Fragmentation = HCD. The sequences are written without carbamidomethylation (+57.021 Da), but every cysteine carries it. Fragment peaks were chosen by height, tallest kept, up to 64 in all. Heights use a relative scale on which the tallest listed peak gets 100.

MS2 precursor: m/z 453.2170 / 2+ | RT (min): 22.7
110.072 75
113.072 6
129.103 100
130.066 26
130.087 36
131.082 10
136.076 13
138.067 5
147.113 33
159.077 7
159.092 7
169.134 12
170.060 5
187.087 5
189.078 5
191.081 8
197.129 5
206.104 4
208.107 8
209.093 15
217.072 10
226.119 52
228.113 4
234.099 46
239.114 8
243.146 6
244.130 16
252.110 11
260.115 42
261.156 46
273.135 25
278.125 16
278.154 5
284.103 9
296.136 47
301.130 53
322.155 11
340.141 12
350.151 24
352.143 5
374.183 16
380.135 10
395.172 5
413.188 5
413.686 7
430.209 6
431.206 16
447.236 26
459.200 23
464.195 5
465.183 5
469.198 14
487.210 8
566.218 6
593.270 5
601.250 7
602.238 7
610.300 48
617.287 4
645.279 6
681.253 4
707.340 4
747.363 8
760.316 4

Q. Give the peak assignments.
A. 147.113 (y1), 261.156 (y2), 447.236 (y3), 610.300 (y4), 747.363 (y5), 374.183 (y5(2+)), 159.077 (b2), 296.136 (b3), 459.200 (b4), 645.279 (b5), 129.103 (y1-H2O), 130.087 (y1-NH3), 243.146 (y2-H2O), 244.130 (y2-NH3), 430.209 (y3-NH3), 593.270 (y4-NH3), 278.125 (b3-H2O), 131.082 (a2), 431.206 (a4), 617.287 (a5), 239.114 (int TH), 273.135 (int HY-CO), 301.130 (int HY), 322.155 (int YW-CO), 350.151 (int YW), 464.195 (int YWN), 487.210 (int HYW), 601.250 (int HYWN), 110.072 (immonium H), 136.076 (immonium Y), 159.092 (immonium W)

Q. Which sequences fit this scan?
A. GTHYWNK (98%)

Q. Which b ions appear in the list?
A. b2, b3, b4 and b5.